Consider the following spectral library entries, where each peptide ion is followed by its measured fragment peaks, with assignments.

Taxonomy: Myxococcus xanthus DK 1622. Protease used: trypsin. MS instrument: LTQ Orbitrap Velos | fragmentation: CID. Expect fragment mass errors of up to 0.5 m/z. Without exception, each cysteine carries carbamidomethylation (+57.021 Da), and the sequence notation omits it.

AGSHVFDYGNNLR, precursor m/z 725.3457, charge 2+
```
342.1 21
356.2 12
384.2 30 [y3-18]
424.2 11 [a5]
452.2 23 [b5]
502.3 12
519.2 14
530.2 27
545.2 14
546.3 12
547.2 70
564.8 8
573.4 15 [y5]
599.3 9 [b6]
610.2 10
618.0 12 [y10^2]
640.5 100
651.4 9
658.5 10
659.3 11
672.1 12
681.2 8
689.5 7
690.3 10
696.4 9
706.3 15
707.3 42
708.3 18
714.2 13 [b7]
715.4 18
716.5 19 [p-18^2]
736.3 21 [y6]
760.4 10
773.3 13
851.4 15 [y7]
872.5 15
958.5 8
998.5 52 [y8]
999.5 21 [y8+i]
1097.5 12 [y9]
```
Reliability: secure

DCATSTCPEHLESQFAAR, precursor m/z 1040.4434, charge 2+
```
464.4 6 [y4]
643.0 6 [y11^2]
679.2 32 [y6]
680.4 6 [y6+i]
723.3 8 [y12^2]
760.3 10
778.3 11 [b7-18]
796.1 7
808.4 26 [y7]
809.5 6 [y7+i]
867.4 11 [y15^2]
889.6 9
903.2 12 [y16^2]
911.5 8
921.6 23 [y8]
922.7 12 [y8+i]
965.8 6
982.9 29 [y17^2]
983.6 19
995.7 16
996.5 14
1005.6 6
1013.8 8
1021.4 13
1022.5 50 [b9]
1023.2 11
1023.8 14
1058.5 24 [y9]
1059.7 6 [y9+i]
1159.6 10 [b10]
1272.6 18 [b11]
1284.8 100 [y11]
1285.7 57 [y11+i]
1401.6 17 [b12]
1444.8 28 [y12]
1445.8 16 [y12+i]
1545.8 9 [y13]
1546.9 8 [y13+i]
1632.8 8 [y14]
1633.7 7 [y14+i]
```
Reliability: secure

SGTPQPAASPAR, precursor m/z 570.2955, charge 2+
```
226.1 11
430.2 30 [y4]
439.7 7
441.2 9
442.2 9
447.8 95 [y9^2]
448.4 8
453.2 17 [b5-18]
457.0 6
471.4 19 [b5]
489.3 31 [y10-18^2]
498.3 12 [y10^2]
499.2 6
509.5 6
516.9 8
524.1 18
525.2 15
526.2 16
527.1 11
534.1 6
540.1 13
542.1 6
547.6 11
550.3 10 [b6-18]
551.4 14 [b6-17]
552.3 54
553.2 53
554.3 9
555.6 6
560.0 6
561.3 100 [p-18^2]
562.1 11
669.4 53 [y7]
670.4 17 [y7+i]
692.4 13 [b8-18]
693.3 8
710.4 7 [b8]
797.4 9 [y8 or b9]
894.6 18 [y9 or b10]
895.6 7
```
Reliability: secure

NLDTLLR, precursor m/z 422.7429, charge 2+
```
155.2 2
175.2 4 [y1]
183.0 4
185.1 2
187.1 10
199.1 26
200.1 32 [a2]
215.1 8
227.1 26
228.1 28 [b2]
260.3 3
288.2 6 [y2]
328.2 7
343.4 3 [b3]
365.9 6 [y6^2]
394.2 4
395.3 2
399.2 2
401.3 4 [y3]
404.3 4
405.4 11
413.3 8
414.0 29 [p-18^2]
417.5 4
444.4 2
502.3 12 [y4]
503.5 5 [y4+i]
516.4 7
540.2 3 [b5-17]
540.8 9
576.5 10
599.6 3
617.4 92 [y5]
618.4 100
619.5 12
629.4 22
630.4 8
631.6 2
731.6 7
740.4 9
```
Reliability: probable